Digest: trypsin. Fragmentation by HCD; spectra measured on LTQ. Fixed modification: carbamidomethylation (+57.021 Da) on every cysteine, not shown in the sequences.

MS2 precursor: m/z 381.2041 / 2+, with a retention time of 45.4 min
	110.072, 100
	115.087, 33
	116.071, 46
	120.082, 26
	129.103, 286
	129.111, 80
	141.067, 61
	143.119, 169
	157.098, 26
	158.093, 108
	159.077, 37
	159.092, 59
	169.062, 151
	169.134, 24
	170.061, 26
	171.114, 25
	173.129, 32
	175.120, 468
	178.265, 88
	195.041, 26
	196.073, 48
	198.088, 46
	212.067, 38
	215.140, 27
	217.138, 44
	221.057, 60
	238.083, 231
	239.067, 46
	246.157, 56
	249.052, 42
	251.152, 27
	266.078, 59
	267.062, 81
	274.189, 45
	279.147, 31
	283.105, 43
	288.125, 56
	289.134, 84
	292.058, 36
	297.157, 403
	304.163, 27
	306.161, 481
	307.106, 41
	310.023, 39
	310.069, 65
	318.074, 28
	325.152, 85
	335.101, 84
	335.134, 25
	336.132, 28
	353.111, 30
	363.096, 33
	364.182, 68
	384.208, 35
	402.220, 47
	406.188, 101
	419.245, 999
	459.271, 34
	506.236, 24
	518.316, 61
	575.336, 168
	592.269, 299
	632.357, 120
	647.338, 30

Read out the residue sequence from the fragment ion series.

Precursor m/z 381.2041, charge 2+, neutral mass 760.394 Da.

y series, reading in from the C-terminus, initial value water plus a proton (19.018):
y1 175.120: +156.102 = R
y2 306.161: +131.041 = M
y3 419.245: +113.084 = L/I
y4 518.316: +99.071 = V
y5 575.336: +57.020 = G
y6 632.357: +57.021 = G
MH+ - last y ion: 129.04 = E

EGGVLMR matches; calculated mass 760.390 Da. Telling L from I takes more than these masses.

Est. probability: 99%
Marked peaks: internal GV-CO at 129.103; internal GV at 157.098; y1-NH3 at 158.093; a2 at 159.077; b2-H2O at 169.062; y1 at 175.120; y2-NH3 at 289.134; y2 at 306.161; b4-H2O at 325.152; y3-NH3 at 402.220; y3 at 419.245; y4 at 518.316; y5 at 575.336; y6 at 632.357